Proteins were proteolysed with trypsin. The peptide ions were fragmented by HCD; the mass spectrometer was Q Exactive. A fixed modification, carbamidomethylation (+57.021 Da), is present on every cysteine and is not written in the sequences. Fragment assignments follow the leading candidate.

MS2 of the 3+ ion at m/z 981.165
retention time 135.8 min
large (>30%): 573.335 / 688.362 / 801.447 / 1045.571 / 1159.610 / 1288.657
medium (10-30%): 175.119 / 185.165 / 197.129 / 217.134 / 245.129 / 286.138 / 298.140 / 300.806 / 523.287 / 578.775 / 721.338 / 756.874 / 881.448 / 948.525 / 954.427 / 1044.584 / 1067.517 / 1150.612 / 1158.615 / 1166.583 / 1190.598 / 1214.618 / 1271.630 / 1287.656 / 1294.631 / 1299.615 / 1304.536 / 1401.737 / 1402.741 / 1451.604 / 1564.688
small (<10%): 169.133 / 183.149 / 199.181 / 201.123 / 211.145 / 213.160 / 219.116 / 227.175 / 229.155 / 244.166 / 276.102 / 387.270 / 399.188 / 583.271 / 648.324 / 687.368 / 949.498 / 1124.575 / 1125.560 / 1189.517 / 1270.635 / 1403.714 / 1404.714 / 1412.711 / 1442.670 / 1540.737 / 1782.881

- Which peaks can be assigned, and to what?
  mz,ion
1045.57,y9
688.36,y6
573.34,y5
1288.66,y11
801.45,y7
1159.61,y10
721.34,b13++
1166.58,b11
948.53,y8
175.12,y1
1402.74,y12 M+1
1401.74,y12
1271.63,y11-NH3
286.14,b3
954.43,b9
217.13,int(PF-CO)
245.13,int(PF)
1294.63,b12
298.14,int(PAE)
1067.52,b10
185.17,int(LV-CO)
523.29,y9++
1270.64,y11-H2O
1540.74,b14
583.27,b6
276.10,int(QM(+15.99))
387.27,y3
213.16,int(LV)
1782.88,b16

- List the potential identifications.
  1. LGDPAEYAHLVQM(+15.99)VIENPFLN(+0.98)GEVIR (0.99)

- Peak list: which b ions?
  b3, b6, b9, b10, b11, b12, b13, b14 and b16.

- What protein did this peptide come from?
  3-hydroxyacyl-CoA dehydrogenase type-2 (Hsd17b10, O70351), residues 227 to 252.

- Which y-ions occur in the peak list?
  y1, y3, y5, y6, y7, y8, y9, y10, y11 and y12.